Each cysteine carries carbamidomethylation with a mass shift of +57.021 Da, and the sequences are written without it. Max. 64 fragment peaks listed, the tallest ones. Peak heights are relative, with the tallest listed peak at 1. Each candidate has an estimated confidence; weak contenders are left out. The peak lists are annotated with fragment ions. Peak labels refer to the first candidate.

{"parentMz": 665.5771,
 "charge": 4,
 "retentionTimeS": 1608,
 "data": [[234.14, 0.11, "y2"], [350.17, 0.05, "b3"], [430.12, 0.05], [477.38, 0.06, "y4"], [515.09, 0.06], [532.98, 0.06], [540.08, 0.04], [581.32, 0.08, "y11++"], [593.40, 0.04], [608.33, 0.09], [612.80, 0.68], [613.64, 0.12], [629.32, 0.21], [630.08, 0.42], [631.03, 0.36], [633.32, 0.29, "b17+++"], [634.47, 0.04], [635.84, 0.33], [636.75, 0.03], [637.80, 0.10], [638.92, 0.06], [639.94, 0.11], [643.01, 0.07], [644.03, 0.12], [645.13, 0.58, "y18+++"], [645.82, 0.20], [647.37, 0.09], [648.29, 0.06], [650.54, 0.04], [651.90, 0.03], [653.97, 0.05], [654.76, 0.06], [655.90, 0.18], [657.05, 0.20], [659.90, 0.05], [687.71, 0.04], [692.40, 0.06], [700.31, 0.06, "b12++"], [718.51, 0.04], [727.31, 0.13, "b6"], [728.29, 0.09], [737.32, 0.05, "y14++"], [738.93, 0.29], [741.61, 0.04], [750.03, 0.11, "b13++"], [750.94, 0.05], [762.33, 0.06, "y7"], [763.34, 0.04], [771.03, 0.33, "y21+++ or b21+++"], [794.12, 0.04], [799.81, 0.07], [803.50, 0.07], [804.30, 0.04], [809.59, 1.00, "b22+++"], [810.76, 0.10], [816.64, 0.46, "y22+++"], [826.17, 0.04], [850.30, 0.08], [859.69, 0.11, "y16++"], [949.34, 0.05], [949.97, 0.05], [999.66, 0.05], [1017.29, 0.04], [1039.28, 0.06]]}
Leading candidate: IVHFDDSKDEVNVVDNAVADKDSK, secure, 99%
Formula: C113H179N31O43
Monoisotopic mass: 2658.2773 Da
Precursor error: +0.7 ppm
Neutral mass: 2658.279 Da
Order not shown by the fragments: I1-V2, F4-D6, S7-K8, D9-E10, V11-N12, V14-A17, V18-D20, K21-D22, S23-K24

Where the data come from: Organism of origin: Eubacterium limosum. Experimental condition: strain: ATCC 8486; genome: CP019962.1; material: cells; treatment: gamma-butyrobetaine as growth substrate; dose: 50 mM; medium: defined anaerobic low salt medium. The protease here was trypsin. Acquired on Orbitrap Fusion. Fragment tolerance: 0.5 m/z.